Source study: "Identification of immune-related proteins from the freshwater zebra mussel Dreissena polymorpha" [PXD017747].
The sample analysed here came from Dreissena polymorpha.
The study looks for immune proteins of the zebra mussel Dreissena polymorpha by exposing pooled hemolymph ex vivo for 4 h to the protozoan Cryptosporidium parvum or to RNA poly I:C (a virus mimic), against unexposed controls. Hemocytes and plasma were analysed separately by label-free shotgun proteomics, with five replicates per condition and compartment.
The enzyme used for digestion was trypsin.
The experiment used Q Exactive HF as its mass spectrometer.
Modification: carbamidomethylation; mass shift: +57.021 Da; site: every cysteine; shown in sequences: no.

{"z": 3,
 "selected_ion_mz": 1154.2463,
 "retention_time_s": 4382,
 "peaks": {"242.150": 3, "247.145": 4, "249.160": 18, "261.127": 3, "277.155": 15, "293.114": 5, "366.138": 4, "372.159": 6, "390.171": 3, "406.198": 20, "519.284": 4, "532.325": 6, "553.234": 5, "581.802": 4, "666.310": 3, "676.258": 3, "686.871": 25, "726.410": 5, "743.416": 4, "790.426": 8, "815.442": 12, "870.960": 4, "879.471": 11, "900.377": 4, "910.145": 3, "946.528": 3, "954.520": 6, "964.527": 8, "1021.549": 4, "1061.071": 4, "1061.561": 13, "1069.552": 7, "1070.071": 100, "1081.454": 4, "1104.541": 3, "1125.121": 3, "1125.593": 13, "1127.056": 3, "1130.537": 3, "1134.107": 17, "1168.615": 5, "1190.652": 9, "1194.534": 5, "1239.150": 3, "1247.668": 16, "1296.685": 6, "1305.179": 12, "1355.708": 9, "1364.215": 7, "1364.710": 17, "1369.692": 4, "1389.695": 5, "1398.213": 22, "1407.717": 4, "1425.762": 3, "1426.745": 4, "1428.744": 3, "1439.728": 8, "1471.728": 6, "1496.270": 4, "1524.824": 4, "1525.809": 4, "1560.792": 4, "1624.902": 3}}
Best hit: IYELM[Oxidation]GEDNLQPNGIQGSLPLSERPALGNYR (high)
Modified residues: oxidation on M5 | Formula: C150H238N42O50S | Matched intensity: 79% | Cleavages seen: 19 of 30 | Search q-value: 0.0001 | Source protein: Uncharacterized protein (DPMN_108715, A0A9D4K9F4) | Protein's organism: Dreissena polymorpha | Residues whose order the peaks leave open: I1-Y2, G14-I15, G17-S18, P20-L21, S22-E23, P25-R31
Interpreted peaks: 242.150 (internal-LQ), 249.160 (a2), 261.127 (internal-LM[Oxidation]), 277.155 (b2), 293.114 (internal-YE), 372.159 (internal-ELM[Oxidation]-18), 390.171 (internal-ELM[Oxidation]), 406.198 (b3), 519.284 (b4), 553.234 (internal-YELM[Oxidation]), 581.802 (y10^2), 666.310 (b5), 686.871 (y12^2), 743.416 (y13^2), 790.426 (y7), 815.442 (y15^2), 870.960 (y16-17^2), 879.471 (y16^2), 946.528 (y8), 964.527 (y18^2), 1021.549 (y19^2), 1061.071 (y20-18^2), 1061.561 (y20-17^2), 1070.071 (y20^2), 1081.454 (b9), 1125.593 (y21-17^2), 1130.537 (b10-64), 1134.107 (y21^2), 1190.652 (y22^2), 1194.534 (b10), 1239.150 (y23-17^2), 1247.668 (y23^2), 1305.179 (y24^2), 1355.708 (y12-17), 1369.692 (y25^2), 1389.695 (y26-17^2), 1398.213 (y26^2), 1439.728 (y27-64^2), 1471.728 (y27^2), 1496.270 (b28-18^2)